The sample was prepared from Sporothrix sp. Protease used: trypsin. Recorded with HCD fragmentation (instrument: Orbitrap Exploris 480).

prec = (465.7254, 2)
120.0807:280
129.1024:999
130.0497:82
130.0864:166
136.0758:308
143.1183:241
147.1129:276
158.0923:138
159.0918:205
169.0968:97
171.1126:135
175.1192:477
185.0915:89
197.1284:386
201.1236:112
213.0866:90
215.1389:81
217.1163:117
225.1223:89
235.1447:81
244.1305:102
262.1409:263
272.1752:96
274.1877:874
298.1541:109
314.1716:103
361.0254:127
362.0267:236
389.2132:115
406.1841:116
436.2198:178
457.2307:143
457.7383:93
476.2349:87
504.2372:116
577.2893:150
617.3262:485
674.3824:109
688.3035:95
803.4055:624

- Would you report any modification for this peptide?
  Yes (cyclisation to pyroglutamate on the N-terminus).

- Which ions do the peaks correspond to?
  129.1024 is y1-H2O, 130.0864 is y1-NH3, 147.1129 is y1, 197.1284 is a2, 225.1223 is b2, 244.1305 is y2-H2O, 262.1409 is y2, 476.2349 is y4, 577.2893 is y5, 688.3035 is y6-H2O

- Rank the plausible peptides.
  [Gln->pyro-Glu]-QLETDVDK
Probability: 0.99
Alternatives: nothing close

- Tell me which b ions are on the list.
  b2.